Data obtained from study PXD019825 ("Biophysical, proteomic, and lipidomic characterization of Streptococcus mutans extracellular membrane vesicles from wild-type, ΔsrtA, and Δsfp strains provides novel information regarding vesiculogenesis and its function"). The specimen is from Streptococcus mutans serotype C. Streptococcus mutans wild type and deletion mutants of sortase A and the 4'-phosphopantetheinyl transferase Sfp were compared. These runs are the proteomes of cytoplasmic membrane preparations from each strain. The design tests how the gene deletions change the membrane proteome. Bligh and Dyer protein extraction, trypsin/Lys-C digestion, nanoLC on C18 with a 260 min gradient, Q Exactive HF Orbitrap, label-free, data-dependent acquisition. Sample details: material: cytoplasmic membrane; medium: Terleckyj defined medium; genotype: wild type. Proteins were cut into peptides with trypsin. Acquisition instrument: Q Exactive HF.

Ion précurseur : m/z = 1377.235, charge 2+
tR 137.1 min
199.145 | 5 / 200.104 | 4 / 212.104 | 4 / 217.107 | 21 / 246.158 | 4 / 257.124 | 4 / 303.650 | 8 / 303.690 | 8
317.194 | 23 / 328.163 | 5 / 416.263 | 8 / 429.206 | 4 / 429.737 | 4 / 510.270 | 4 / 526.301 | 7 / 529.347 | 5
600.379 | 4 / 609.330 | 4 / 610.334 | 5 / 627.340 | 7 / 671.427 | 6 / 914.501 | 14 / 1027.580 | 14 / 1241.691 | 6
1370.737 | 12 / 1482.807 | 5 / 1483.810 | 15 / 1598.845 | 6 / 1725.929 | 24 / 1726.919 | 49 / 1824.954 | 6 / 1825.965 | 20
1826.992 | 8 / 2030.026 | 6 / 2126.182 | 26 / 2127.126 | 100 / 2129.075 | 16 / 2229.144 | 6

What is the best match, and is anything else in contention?
VVAQQTPGFVGADLEN[+0.9840]VLNEAALVAAR (0.95)

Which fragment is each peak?
199.145 b2+, 200.104 internal-AQ, 246.158 y2+, 257.124 internal-QQ, 317.194 y3+, 328.163 internal-AQQ, 416.263 y4+, 526.301 b5+, 529.347 y5+, 600.379 y6+, 609.330 b6-H2O+, 627.340 b6+, 671.427 y7+, 914.501 y9+, 1027.580 y10+, 1241.691 y12+, 1370.737 y13+, 1483.810 y14+, 1598.845 y15+, 1726.919 y17+, 1825.965 y18+, 2030.026 y20+, 2127.126 y21+

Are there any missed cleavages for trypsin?
None were missed.

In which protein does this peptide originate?
ATP-dependent zinc metalloprotease FtsH (ftsH, A0AAX1K1F0), residues 382 to 408.

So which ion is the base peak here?
m/z 2127.126 is y21+: the last 21 residues (PGFVGADLENVLNEAALVAAR), charge 1+.